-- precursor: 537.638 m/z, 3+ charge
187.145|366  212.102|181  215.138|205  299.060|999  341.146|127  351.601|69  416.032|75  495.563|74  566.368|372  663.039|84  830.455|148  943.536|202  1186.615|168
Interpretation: TLLPNEIAIRPMDK, highly likely, 90%
Calculated monoisotopic mass: 1609.8862 Da; Cleavages seen: 4 of 13; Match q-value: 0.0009; From protein: Outer kinetochore KNL1 complex subunit KNL1 (KNL1, Q8NG31); Measured neutral mass: 1609.892 Da
Peaks accounted for:
y7 830.46
y8 943.54
y10 1186.62
b2 215.14
a2 187.15
internal-PNE 341.15

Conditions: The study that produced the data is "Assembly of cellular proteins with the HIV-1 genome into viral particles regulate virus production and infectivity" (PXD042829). The sample was obtained from Homo sapiens. Experimental condition: strain: Jurkat Flp-In T-REx; material: GFP-trap immunoprecipitate from cell lysate. The digest was prepared with trypsin. Tandem mass spectra were obtained on Q Exactive. Fragments with a clear isotope pattern were recalculated as singly charged ions.